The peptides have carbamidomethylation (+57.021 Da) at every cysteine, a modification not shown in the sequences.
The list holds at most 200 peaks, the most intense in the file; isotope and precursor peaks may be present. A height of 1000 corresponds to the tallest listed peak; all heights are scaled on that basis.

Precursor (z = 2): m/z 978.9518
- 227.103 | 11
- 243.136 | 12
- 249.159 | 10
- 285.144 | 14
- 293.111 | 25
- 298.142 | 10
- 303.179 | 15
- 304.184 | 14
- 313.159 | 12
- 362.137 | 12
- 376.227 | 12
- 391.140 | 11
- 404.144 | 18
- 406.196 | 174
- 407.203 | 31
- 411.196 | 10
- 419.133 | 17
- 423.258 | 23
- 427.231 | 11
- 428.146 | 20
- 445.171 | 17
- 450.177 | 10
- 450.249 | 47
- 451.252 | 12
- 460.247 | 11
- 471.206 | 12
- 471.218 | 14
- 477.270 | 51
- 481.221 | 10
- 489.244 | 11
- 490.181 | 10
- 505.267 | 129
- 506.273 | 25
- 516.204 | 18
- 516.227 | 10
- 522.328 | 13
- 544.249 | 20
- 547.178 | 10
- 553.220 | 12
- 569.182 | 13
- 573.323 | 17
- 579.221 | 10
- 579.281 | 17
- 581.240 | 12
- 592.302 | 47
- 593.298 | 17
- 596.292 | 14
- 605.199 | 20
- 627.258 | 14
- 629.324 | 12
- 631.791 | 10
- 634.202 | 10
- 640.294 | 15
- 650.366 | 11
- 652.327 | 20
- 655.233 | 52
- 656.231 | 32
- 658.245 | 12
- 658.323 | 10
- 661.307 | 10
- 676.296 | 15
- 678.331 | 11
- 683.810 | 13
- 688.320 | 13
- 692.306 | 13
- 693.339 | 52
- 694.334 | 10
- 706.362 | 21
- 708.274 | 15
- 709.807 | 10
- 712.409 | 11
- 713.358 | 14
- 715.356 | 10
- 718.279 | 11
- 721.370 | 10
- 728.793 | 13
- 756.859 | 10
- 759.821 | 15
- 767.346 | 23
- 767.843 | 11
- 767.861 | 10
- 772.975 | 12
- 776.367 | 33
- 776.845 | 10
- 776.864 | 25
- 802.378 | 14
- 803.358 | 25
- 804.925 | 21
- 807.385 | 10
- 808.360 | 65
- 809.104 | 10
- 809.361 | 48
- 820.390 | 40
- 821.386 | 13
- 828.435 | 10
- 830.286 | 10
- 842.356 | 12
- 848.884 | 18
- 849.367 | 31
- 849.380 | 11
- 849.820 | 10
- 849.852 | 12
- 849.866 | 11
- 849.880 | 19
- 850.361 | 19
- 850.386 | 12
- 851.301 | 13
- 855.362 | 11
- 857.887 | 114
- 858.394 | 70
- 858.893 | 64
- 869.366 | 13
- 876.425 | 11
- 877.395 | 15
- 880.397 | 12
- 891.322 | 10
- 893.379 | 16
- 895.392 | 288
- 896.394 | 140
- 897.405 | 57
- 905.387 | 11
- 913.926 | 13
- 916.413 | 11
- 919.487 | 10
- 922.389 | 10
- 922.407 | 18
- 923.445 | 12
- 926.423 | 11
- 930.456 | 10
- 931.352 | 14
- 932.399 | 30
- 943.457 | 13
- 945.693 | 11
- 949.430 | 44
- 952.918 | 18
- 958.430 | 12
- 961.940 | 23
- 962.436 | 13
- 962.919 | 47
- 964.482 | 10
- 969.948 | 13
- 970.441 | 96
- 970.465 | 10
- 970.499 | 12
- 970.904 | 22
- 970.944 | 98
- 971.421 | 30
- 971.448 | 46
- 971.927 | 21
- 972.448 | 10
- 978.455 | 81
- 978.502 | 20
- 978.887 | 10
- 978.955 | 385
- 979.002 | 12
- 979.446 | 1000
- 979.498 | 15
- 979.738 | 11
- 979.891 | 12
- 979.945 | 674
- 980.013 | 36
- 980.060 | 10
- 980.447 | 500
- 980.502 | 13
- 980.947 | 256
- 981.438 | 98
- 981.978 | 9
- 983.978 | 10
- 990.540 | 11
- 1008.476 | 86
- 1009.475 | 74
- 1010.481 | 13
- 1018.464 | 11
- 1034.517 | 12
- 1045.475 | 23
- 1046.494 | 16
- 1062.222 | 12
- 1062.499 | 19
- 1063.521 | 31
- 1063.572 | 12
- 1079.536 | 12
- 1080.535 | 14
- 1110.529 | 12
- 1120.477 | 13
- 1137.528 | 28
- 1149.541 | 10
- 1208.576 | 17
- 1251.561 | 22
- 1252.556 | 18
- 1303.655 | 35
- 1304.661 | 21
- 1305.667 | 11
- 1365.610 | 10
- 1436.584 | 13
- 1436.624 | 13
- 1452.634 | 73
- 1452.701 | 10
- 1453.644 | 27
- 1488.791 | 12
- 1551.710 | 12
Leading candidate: LEYVSNNEISDNEFQR 0.99
Molecular formula: C83H125N23O32
Explained intensity: 37%
Bond coverage: 14 of 15
Precursor neutral mass: 1955.889 Da
Order not shown by the fragments: Q15-R16
Assigned peaks:
- 303.18: y2
- 450.25: y3
- 579.28: y4
- 693.34: y5
- 808.36: y6
- 895.39: y7
- 1008.48: y8
- 1137.53: y9
- 1251.56: y10
- 1365.61: y11
- 1452.63: y12
- 1551.71: y13
- 776.37: y13++
- 857.89: y14++
- 922.41: y15++
- 243.14: b2
- 406.20: b3
- 505.27: b4
- 592.30: b5
- 820.39: b7
- 949.43: b8
- 1062.50: b9
- 1149.54: b10
- 676.30: y5-NH3
- 877.40: y7-H2O
- 1120.48: y9-NH3
- 767.35: y13-H2O++
- 848.88: y14-H2O++
- 849.37: y14-NH3++
- 688.32: b6-H2O
- 802.38: b7-H2O
- 803.36: b7-NH3
- 932.40: b8-NH3
- 1045.48: b9-NH3
- 477.27: a4
- 1034.52: a9
- 969.95: parent-H2O++
- 970.44: parent-NH3++
- 978.96: parent++
- 445.17: internal SNNE
- 471.22: internal NNEI
- 407.20: b3 iso1
- 451.25: y3 iso1
- 506.27: b4 iso1
- 767.84: y13-H2O++ iso1
- 776.86: y13++ iso1
- 809.36: y6 iso1
- 849.38: y14-H2O++ iso1
- 858.39: y14++ iso1
- 858.89: y14++ iso2
- 896.39: y7 iso1
- 897.41: y7 iso2
- 1009.48: y8 iso1
- 1010.48: y8 iso2
- 1252.56: y10 iso1
- 1453.64: y12 iso1

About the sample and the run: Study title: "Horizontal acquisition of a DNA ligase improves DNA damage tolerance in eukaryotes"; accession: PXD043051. Sample source (organism): Adineta vaga. Recorded for this sample: material: whole animal soluble protein extract. The digesting enzyme was trypsin. Recorded on timsTOF Pro.